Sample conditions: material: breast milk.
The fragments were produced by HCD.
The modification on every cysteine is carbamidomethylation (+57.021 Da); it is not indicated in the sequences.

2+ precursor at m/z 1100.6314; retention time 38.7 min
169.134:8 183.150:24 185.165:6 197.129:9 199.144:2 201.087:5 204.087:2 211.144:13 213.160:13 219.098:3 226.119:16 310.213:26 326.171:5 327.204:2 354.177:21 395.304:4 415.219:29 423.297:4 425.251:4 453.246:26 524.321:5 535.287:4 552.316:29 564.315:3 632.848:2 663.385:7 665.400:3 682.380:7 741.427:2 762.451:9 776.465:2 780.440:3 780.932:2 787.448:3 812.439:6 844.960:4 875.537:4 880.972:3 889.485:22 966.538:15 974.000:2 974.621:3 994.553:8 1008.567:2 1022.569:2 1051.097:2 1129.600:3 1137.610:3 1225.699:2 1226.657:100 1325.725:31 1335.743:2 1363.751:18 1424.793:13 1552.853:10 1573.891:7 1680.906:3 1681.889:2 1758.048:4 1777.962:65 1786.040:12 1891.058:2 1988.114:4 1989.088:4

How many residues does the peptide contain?
20 residues in total.

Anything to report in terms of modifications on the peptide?
Yes. Modification list: deamidation on Q19.

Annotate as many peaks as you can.
y2 +Q(deam)A = 219.098, y4 +PV = 415.219, y7 +RAV = 741.427, y9 +PQ = 966.538, y10 +Y = 1129.600, y11 +P = 1226.657, y12 +V = 1325.725, y13 +V = 1424.793, y14 +Q = 1552.853, y15 +Q = 1680.906, y16 +P = 1777.962, y16 2+ = 889.485, y17 +I = 1891.058, y18 +P = 1988.114, y18 2+ = 994.553, y19 2+ +L = 1051.097, b2 +VL = 213.160, b3 +P = 310.213, b4 +I = 423.297, b7 +PQQ = 776.465, b8 +V = 875.537, b16 = 1786.040, y2-H2O = 201.087, y16-NH3 2+ = 880.972, a2 = 185.165, a4 = 395.304, a16 = 1758.048, int. VP-CO = 169.134, int. LP-CO = 183.150, int. VP = 197.129, int. VV = 199.144, int. LP = 211.144, int. PQ = 226.119, int. PVQ(deam) = 326.171, int. QVV = 327.204, int. PQQ = 354.177, int. PQQV = 453.246, int. PQQVV = 552.316, int. PIPQQ = 564.315, int. PIPQQV = 663.385

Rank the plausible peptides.
* VLPIPQQVVPYPQRAVPVQ(deam)A	99%

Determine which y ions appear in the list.
y2, y4, y7, y9, y10, y11, y12, y13, y14, y15, y16, y17, y18 and y19.

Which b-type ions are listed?
b2, b3, b4, b7, b8 and b16.

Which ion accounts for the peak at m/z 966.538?
m/z 966.538 = y9; the last 9 residues (PQRAVPVQA), charge 1+.